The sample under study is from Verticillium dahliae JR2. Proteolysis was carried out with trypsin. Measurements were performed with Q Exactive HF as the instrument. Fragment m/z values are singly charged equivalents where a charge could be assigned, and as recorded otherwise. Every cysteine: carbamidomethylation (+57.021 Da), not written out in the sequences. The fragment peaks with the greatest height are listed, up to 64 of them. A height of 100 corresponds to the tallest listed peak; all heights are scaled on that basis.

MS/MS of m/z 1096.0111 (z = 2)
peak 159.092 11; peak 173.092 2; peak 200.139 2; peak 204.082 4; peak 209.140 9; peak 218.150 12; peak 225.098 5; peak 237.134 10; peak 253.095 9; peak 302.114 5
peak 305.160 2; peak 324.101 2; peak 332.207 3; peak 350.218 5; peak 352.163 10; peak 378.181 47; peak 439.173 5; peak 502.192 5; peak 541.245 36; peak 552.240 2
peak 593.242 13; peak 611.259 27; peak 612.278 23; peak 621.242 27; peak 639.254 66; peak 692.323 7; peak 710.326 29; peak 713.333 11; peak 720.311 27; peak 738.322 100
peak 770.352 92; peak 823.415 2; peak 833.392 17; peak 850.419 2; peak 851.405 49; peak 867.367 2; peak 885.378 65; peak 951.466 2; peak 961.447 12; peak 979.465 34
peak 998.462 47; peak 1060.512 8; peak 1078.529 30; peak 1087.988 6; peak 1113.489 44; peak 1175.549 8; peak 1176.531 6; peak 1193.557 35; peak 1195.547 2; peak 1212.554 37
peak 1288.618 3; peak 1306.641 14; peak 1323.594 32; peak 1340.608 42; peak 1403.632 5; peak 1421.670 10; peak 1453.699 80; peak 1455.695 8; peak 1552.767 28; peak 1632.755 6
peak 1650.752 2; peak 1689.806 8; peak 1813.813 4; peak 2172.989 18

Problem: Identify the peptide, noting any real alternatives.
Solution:
1) EAWDHVIQVDLN(+0.98)GTAYCAK | almost certain

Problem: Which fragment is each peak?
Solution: 159.09 is imm W; 173.09 is a2+; 200.14 is y2-H2O+; 209.14 is internal HV-CO; 218.15 is y2+; 225.10 is internal DH-CO; 237.13 is internal HV; 253.10 is internal DH; 302.11 is internal WD; 324.10 is internal YC; 350.22 is internal HVI; 352.16 is internal DHV; 378.18 is y3+; 439.17 is internal WDH; 502.19 is b4+; 541.25 is y4+; 611.26 is a5+; 612.28 is y5+; 621.24 is b5-H2O+; 639.25 is b5+; 710.33 is a6+; 713.33 is y6+; 720.31 is b6-H2O+; 738.32 is b6+; 770.35 is y7+; 823.42 is a7+; 833.39 is b7-H2O+; 851.41 is b7+; 867.37 is y8-H2O+; 885.38 is y8+; 951.47 is a8+; 961.45 is b8-H2O+; 979.47 is b8+; 998.46 is y9+; 1060.51 is b9-H2O+; 1078.53 is b9+; 1113.49 is y10+; 1175.55 is b10-H2O+; 1176.53 is b10-NH3+; 1193.56 is b10+; 1212.55 is y11+; 1306.64 is b11+; 1323.59 is y12-NH3+; 1340.61 is y12+; 1421.67 is b12+; 1453.70 is y13+; 1552.77 is y14+; 1632.76 is b15-H2O+

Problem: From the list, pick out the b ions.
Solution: b4, b5, b6, b7, b8, b9, b10, b11 and b12.

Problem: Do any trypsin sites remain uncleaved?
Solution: No site was missed.

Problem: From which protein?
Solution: L-xylulose reductase (BJF96_g3324, A0A2J8C9H0), residues 121 to 139.

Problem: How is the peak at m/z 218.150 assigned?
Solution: At m/z 218.150: y2+, corresponding to the last 2 residues (AK), charge 1+.